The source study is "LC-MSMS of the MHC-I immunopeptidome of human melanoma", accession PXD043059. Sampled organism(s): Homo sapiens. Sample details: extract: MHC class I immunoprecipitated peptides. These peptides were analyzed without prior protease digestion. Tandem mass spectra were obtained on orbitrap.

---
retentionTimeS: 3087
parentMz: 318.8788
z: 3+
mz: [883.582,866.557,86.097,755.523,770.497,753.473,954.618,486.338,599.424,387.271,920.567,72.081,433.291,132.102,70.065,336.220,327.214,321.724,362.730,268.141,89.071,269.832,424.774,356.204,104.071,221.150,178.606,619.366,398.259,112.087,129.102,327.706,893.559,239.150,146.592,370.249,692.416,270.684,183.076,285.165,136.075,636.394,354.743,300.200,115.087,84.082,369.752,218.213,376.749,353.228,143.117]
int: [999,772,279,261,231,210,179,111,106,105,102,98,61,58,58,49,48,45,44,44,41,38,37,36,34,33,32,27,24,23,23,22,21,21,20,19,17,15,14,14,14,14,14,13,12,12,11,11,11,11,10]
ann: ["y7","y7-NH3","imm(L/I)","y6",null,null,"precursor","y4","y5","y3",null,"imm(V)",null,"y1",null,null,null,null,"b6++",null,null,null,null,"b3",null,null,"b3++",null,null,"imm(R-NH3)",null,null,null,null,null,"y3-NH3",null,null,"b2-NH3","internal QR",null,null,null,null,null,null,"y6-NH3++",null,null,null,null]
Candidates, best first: {"AQRLVRVL": 0.99}
PTMs: none
Chemical formula: C42H79N15O10
Precursor error: +1.2 ppm
Backbone bonds with an ion: 7 of 7
Neutral mass: 953.615 Da
Residues the ladder does not order: none